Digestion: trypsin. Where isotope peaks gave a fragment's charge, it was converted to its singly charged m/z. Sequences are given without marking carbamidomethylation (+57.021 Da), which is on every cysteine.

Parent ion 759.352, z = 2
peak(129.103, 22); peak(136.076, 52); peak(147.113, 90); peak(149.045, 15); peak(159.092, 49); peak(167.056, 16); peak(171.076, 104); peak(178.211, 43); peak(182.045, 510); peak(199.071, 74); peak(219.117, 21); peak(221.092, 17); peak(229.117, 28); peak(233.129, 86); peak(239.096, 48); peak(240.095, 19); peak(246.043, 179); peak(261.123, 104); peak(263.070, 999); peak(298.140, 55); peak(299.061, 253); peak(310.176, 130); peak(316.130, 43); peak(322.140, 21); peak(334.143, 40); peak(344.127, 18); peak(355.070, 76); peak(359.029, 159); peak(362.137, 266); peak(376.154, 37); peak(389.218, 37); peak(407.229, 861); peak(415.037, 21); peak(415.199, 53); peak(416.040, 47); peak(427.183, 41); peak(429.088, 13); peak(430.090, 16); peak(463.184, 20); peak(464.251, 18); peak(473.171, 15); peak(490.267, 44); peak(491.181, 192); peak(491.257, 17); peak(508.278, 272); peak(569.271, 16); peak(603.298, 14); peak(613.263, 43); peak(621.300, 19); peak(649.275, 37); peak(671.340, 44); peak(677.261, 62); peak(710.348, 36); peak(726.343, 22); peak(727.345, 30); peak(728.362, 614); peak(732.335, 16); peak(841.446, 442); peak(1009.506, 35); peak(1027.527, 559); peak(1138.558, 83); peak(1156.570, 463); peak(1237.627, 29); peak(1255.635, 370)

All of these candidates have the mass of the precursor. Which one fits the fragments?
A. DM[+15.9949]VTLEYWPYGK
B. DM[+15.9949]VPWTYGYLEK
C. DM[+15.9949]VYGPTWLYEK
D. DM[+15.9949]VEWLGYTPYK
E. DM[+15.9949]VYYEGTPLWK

DM[+15.9949]VEWLGYTPYK, option D. For the b and y ions, the match counts are 7 for A, 5 for B, 5 for C, 14 for D and 5 for E.

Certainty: very strong
Explained peaks:
263.070 b2+
407.229 y3+
728.362 y6+
1027.527 y8+
1156.570 y9+
841.446 y7+
1255.635 y10+
508.278 y4+
362.137 b3+
491.181 b4+
310.176 y2+
261.123 internal-PY
147.113 y1+
233.129 internal-PY-CO
1138.558 y9-H2O+
199.071 b2-CH4SO+
677.261 b5+
298.140 b3-CH4SO+
415.199 internal-VEW
136.076 imm. Y
159.092 imm. W
490.267 y4-H2O+
671.340 y5+
613.263 b5-CH4SO+
316.130 internal-EW
427.183 b4-CH4SO+
334.143 a3+
376.154 internal-M[+15.9949]VE
389.218 y3-H2O+
710.348 y6-H2O+
1009.506 y8-H2O+
1237.627 y10-H2O+
229.117 internal-VE
726.343 b6-CH4SO+
129.103 y1-H2O+
322.140 internal-GYT
463.184 a4+
344.127 b3-H2O+
221.092 internal-GY
473.171 b4-H2O+